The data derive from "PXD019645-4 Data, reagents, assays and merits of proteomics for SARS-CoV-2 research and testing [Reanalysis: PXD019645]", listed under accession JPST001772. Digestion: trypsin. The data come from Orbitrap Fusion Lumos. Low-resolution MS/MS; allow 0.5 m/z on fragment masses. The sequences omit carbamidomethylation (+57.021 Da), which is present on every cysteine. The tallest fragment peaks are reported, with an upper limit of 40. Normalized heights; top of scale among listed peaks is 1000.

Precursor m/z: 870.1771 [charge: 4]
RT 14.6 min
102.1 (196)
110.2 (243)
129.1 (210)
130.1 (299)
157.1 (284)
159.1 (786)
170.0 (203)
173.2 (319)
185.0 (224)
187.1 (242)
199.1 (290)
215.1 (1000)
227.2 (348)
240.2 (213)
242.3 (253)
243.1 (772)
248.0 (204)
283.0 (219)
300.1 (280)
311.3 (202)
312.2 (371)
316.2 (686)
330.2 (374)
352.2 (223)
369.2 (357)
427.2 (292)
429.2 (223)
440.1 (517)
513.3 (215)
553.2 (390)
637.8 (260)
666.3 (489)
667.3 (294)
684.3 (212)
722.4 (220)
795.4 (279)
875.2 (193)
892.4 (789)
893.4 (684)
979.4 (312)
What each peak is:
369.2  y3
185.0  y3^2
440.1  y4
553.2  y5
666.3  y6
795.4  y7
892.4  y8
979.4  y9
243.1  b2
330.2  b3
157.1  y1-18
352.2  y3-17
312.2  b3-18
215.1  a2
110.2  Imm-H
159.1  Imm-W
Best candidate: LESLDALEPEEKAEDCWELQISPELLAHGR - probable, 90%
Modified residues: only the fixed ones | Molecular formula: C151H237N39O53S | Theoretical neutral mass: 3476.6770 Da | Precursor error: +0.7 ppm | Backbone bonds with an ion: 9 of 29 | Order taken from the database: L1-E2, L4-I21, H28-R30